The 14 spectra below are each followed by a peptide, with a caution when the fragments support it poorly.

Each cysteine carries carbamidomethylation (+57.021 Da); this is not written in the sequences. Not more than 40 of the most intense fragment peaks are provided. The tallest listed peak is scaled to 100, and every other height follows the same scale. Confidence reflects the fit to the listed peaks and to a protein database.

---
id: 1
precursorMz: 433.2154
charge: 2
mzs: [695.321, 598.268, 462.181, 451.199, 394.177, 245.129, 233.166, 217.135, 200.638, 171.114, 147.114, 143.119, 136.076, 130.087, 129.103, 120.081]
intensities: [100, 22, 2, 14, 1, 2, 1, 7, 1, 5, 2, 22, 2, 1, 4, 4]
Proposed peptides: {"GLPFGCSK": "99%"}
Mass error: -0.1 ppm
Share of listed intensity explained: 98%
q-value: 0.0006
Residues whose order the peaks leave open: G1-L2, C6-S7
Peaks accounted for:
- imm. F, 120.08
- y1-H2O+, 129.10
- y1-NH3+, 130.09
- a2+, 143.12
- y1+, 147.11
- b2+, 171.11
- int PF-CO, 217.14
- int PF, 245.13
- y3+, 394.18
- y4+, 451.20
- int PFGC, 462.18
- y5+, 598.27
- y6+, 695.32

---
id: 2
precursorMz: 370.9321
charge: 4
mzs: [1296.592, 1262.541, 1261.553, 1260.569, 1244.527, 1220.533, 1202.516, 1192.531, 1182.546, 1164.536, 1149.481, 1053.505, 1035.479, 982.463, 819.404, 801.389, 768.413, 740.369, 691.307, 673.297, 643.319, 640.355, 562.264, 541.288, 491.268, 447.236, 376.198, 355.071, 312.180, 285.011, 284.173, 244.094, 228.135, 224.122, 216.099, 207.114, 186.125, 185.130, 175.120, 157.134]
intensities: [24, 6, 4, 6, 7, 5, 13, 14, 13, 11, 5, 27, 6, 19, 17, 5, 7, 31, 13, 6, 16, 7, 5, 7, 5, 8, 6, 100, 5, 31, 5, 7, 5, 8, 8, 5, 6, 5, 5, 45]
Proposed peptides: {"AINEAYKEDYHK": "99%"}
Mass error: -0.1 ppm
Share of listed intensity explained: 44%
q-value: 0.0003
Residues whose order the peaks leave open: A1-I2, H11-K12
Peaks accounted for:
- a2+, 157.13
- b2+, 185.13
- int NE-CO, 216.10
- y3++, 224.12
- int IN, 228.14
- int NE, 244.09
- y2+, 284.17
- y3+, 447.24
- y4+, 562.26
- y5-H2O+, 673.30
- y5+, 691.31
- y6-H2O+, 801.39
- y6+, 819.40
- y7+, 982.46
- y8+, 1053.51
- y9-H2O+, 1164.54
- y9+, 1182.55
- y10+, 1296.59

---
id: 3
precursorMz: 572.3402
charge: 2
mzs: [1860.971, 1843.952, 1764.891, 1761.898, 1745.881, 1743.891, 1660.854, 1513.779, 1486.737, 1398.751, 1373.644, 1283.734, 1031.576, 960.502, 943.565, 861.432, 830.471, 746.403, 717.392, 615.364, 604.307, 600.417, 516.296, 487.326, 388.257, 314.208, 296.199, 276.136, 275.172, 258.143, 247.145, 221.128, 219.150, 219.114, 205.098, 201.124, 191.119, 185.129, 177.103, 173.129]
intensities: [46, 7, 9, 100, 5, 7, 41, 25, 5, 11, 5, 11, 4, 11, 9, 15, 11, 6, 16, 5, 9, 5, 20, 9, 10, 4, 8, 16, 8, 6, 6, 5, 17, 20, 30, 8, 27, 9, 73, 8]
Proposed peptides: {"LSLLLNDISR": "90%"}
Mass error: -0.1 ppm
Share of listed intensity explained: 11%
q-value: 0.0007
Residues whose order the peaks leave open: L1-S2, N6-R10
Peaks accounted for:
- a2+, 173.13
- b2+, 201.12
- b3-H2O+, 296.20
- b3+, 314.21
- y5+, 604.31
- y6+, 717.39
- y7+, 830.47
- y8+, 943.57

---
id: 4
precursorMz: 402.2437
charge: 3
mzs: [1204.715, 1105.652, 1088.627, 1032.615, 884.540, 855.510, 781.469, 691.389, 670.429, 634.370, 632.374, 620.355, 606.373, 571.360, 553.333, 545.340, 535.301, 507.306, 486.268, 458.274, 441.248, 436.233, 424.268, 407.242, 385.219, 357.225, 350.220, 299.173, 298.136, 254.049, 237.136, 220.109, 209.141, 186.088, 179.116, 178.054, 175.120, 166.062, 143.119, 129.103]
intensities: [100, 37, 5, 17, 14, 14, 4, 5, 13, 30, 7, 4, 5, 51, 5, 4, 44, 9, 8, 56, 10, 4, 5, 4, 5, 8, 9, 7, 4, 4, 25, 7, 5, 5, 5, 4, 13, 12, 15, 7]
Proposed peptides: {"VIRSSLNFLR": "50%", "other": "50%"}
Peaks accounted for:
- y1+, 175.12
- y9++, 553.33
- y9-NH3+, 1088.63
- y9+, 1105.65
- prec+, 1204.72

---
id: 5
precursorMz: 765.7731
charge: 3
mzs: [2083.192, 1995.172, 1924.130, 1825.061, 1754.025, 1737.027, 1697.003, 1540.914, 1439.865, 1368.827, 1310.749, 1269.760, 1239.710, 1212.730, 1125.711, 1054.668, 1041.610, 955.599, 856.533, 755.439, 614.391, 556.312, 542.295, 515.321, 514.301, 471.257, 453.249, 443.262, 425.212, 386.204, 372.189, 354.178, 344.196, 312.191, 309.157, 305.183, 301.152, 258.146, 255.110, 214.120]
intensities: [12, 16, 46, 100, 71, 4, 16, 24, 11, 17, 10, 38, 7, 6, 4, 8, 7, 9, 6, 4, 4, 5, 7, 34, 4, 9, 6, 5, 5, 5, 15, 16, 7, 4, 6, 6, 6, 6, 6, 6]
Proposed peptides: {"GGVSAVAGGVTAVGSAVVNKVPLTGK": "99%"}
Mass error: +0.7 ppm
Share of listed intensity explained: 89%
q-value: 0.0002
Residues whose order the peaks leave open: G1-V3, G9-V10, N19-K20, P22-L23, T24-K26
Peaks accounted for:
- b3+, 214.12
- int VSA, 258.15
- b4+, 301.15
- y3+, 305.18
- int PLT, 312.19
- a5+, 344.20
- b5-H2O+, 354.18
- b5+, 372.19
- a6+, 443.26
- b6-H2O+, 453.25
- b6+, 471.26
- a7+, 514.30
- y5+, 515.32
- b7+, 542.30
- y6+, 614.39
- y8+, 856.53
- y9+, 955.60
- y23++, 1041.61
- y10+, 1054.67
- y11+, 1125.71
- y12+, 1212.73
- y13+, 1269.76
- y14+, 1368.83
- y15+, 1439.87
- y16+, 1540.91
- y18+, 1697.00
- y19+, 1754.03
- y20+, 1825.06
- y21+, 1924.13
- y22+, 1995.17

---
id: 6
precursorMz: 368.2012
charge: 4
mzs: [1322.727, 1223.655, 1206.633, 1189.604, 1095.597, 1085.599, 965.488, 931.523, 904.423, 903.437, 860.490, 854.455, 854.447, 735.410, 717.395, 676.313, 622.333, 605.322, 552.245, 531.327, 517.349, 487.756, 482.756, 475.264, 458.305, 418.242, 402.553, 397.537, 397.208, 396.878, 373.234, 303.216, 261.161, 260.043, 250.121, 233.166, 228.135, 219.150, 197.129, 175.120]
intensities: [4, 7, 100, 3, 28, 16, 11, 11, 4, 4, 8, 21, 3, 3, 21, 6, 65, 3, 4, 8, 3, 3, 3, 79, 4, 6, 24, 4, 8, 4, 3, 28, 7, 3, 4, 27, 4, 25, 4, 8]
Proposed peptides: {"FVQLQHGEIDKR": "99%"}
Mass error: -2.0 ppm
Share of listed intensity explained: 46%
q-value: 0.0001
Residues whose order the peaks leave open: L4-Q5, G7-E8
Peaks accounted for:
- y1+, 175.12
- a2+, 219.15
- int VQ, 228.14
- y2+, 303.22
- b7-NH3++, 397.21
- y3+, 418.24
- y8-H2O++, 482.76
- y4+, 531.33
- y6+, 717.40
- y7+, 854.45
- y8-NH3+, 965.49
- y9+, 1095.60
- y10-NH3+, 1206.63
- y10+, 1223.66
- y11+, 1322.73

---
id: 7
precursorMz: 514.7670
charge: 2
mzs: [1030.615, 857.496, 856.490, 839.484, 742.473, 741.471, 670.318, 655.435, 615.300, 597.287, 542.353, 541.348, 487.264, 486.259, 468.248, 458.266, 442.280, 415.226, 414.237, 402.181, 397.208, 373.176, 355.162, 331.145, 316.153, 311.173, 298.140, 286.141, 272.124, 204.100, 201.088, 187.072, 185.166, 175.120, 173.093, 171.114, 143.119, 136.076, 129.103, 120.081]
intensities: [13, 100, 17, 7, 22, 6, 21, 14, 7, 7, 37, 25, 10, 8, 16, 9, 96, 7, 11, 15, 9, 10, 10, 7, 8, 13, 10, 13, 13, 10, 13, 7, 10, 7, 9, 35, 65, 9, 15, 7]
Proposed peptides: {"AEALTEPLNA": "98%"}
Mass error: +0.8 ppm
Share of listed intensity explained: 16%
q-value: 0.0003
Residues whose order the peaks leave open: A1-E2, L4-T5, P7-L8, N9-A10
Peaks accounted for:
- a2+, 173.09
- y2-NH3+, 187.07
- b2+, 201.09
- y2+, 204.10
- b3+, 272.12
- y4-NH3+, 397.21
- y4+, 414.24
- a5+, 458.27
- b5-H2O+, 468.25
- b5+, 486.26
- b6-H2O+, 597.29
- b6+, 615.30

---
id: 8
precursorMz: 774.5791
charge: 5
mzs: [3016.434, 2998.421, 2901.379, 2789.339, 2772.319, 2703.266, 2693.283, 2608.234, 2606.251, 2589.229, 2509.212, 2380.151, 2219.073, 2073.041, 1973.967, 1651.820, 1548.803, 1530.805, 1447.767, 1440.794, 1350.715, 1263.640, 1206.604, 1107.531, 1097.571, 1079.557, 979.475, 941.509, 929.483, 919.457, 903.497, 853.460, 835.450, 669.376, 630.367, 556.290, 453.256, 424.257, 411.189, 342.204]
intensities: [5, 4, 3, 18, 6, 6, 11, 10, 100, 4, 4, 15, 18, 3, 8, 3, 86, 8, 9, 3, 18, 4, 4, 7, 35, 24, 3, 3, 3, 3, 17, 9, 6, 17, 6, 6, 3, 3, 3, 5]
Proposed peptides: {"SFAHLLPSPEPSPEGSYVGQHSQGLGGHYADSYLKR": "90%"}
Mass error: -0.4 ppm
Share of listed intensity explained: 50%
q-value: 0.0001
Residues whose order the peaks leave open: S1-L5, P7-S8, P9-E10, G15-Y17, G19-H21, S22-R36
Peaks accounted for:
- int PSPE, 411.19
- b5+, 556.29
- b6+, 669.38
- b8-H2O+, 835.45
- b8+, 853.46
- b10+, 1079.56
- b12+, 1263.64
- y15+, 1651.82
- y18+, 1973.97
- y19+, 2073.04
- y20-NH3+, 2219.07
- y22+, 2380.15
- y23+, 2509.21
- y24-NH3+, 2589.23
- y24+, 2606.25
- y25+, 2693.28
- y26-H2O+, 2772.32
- y27-H2O+, 2901.38
- y28-H2O+, 2998.42
- y28+, 3016.43

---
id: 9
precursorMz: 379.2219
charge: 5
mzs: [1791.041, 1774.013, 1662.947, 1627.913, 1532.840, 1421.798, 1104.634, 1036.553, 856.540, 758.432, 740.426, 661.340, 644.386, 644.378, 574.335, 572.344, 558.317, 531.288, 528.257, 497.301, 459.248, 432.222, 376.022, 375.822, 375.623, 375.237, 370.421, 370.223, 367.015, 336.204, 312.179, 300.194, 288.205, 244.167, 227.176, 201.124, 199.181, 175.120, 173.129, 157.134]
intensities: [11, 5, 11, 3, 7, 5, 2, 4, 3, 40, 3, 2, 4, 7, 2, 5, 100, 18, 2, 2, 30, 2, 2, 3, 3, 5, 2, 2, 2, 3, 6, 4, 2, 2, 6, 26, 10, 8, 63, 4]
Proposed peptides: no confident match

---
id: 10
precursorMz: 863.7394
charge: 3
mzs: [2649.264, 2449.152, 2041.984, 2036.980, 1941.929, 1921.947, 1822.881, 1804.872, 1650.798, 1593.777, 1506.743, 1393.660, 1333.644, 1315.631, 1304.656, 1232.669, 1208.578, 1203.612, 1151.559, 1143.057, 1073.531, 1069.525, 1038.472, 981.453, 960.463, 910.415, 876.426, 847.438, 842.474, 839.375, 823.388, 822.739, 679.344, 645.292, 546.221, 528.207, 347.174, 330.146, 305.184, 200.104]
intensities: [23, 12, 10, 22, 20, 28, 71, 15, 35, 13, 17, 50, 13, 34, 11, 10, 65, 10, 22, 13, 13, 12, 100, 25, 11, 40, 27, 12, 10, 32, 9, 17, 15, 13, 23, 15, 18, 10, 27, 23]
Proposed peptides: no reliable match

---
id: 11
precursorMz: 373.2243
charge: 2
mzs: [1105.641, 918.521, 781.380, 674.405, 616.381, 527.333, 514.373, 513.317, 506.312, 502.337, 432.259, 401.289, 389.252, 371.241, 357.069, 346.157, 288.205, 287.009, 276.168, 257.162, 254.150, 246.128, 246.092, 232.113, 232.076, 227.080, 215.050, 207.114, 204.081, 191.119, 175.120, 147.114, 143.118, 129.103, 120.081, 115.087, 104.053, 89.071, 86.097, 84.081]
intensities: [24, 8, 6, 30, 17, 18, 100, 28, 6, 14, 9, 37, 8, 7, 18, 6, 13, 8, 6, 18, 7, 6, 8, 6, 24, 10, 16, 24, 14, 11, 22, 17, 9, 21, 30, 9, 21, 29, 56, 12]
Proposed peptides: {"AGKGRTR": "85%", "other": "15%"}
Mass error: -1.9 ppm
Share of listed intensity explained: 12%
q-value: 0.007
Residues whose order the peaks leave open: G2-K3, G4-R5
Peaks accounted for:
- imm. K-NH3, 84.08
- y1+, 175.12
- b3+, 257.16
- y2+, 276.17
- y6+, 674.41

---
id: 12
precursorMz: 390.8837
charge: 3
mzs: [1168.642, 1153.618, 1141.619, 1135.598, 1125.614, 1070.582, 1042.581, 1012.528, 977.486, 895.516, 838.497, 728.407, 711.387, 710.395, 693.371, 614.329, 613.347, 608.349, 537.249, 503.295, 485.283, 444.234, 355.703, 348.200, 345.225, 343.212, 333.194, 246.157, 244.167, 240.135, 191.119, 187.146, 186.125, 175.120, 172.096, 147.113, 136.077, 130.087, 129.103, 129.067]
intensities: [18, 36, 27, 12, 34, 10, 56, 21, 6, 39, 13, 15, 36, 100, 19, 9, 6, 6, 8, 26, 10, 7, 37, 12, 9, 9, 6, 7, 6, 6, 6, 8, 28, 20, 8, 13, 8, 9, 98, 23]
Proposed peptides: no confident match

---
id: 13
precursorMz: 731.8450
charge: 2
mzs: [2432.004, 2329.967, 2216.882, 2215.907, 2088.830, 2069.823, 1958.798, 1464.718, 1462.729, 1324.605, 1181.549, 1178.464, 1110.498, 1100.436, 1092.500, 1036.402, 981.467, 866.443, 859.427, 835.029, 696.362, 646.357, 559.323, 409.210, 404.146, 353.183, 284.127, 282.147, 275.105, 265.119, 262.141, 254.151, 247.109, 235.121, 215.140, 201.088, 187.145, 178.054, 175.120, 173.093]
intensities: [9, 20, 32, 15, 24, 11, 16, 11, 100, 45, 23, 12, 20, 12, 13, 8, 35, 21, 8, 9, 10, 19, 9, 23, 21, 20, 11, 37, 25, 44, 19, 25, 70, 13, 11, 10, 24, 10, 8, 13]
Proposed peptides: none found

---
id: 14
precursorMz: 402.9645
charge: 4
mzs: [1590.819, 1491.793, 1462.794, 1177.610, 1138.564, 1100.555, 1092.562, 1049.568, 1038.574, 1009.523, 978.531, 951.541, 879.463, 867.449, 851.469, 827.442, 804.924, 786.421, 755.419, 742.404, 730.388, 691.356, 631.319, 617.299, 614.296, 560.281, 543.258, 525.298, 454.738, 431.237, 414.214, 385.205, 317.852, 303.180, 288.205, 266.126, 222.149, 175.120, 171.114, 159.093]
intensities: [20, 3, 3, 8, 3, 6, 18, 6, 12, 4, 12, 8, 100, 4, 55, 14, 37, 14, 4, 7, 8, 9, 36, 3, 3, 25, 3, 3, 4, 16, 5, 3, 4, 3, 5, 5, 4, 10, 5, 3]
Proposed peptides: not identified

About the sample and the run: Derived from Homo sapiens. The proteins had been digested by trypsin. Instrument | Orbitrap Exploris 480. The software merged each recognised isotope cluster into one peak at charge 1.